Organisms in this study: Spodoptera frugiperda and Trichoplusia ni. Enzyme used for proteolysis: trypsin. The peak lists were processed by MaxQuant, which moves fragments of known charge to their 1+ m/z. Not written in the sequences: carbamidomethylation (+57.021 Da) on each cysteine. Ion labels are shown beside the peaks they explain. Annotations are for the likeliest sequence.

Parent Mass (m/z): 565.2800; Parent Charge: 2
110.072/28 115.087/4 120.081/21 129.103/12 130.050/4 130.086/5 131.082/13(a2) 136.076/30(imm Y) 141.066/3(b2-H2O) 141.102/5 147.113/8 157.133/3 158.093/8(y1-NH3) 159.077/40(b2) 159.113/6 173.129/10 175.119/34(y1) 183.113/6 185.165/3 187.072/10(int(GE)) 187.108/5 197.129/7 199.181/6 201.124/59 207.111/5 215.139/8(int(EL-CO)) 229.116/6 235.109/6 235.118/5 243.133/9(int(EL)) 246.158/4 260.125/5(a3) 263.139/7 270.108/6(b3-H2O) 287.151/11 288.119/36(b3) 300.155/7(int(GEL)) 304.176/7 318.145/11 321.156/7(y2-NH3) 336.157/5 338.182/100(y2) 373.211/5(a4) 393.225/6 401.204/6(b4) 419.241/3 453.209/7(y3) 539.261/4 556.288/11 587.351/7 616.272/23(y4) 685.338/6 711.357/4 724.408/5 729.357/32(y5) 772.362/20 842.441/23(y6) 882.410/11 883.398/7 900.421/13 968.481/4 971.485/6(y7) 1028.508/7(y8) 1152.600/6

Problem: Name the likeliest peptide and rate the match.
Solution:
1. TGELLYDYR | near certain

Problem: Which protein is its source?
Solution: SFRICE_002080 (SFRICE_002080, A0A2H1VX72, Spodoptera frugiperda), residues 148 to 156; it is shared, with other genes numbering 1.